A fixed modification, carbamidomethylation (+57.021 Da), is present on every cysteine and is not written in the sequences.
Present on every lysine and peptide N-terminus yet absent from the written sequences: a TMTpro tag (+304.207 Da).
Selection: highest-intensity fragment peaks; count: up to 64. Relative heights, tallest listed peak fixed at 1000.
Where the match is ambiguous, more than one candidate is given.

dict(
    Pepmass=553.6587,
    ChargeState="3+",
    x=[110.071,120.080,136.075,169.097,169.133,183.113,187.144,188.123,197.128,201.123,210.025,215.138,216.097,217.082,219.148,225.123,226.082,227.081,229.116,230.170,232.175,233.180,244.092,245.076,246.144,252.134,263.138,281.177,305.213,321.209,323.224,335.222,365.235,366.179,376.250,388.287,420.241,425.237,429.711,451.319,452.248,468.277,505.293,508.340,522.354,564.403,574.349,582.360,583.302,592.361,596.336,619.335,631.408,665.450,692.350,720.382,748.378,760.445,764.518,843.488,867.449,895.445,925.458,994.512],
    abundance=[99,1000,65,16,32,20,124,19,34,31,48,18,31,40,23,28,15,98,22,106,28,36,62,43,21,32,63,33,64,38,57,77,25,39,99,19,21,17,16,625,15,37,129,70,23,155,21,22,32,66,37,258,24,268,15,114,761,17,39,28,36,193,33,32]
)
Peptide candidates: {"AENEFVTLK": 0.50, "AENEFVTIK": 0.50}
Precursor neutral mass: 1657.954 Da
Fragment annotation (best match):
120.080,F immonium
183.113,internal VT-H2O
187.144,internal TL-CO
197.128,internal TL-H2O
201.123,internal VT
215.138,internal TL
216.097,internal EN-CO
226.082,internal EN-H2O
244.092,internal EN
305.213,whole tag
376.250,b1
451.319,y1
505.293,b2
564.403,y2
619.335,b3
665.450,y3
720.382,a4
748.378,b4
764.518,y4
867.449,a5
895.445,b5
994.512,b6

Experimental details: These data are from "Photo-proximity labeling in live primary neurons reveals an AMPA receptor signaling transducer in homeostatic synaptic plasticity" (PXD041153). The origin of the sample is Rattus norvegicus. Conditions of this sample: material: primary neurons. Cleaved with trypsin. The spectra were recorded on Orbitrap Exploris 480. Multiply charged fragments may be listed at their singly charged m/z, since the data were charge-deconvoluted.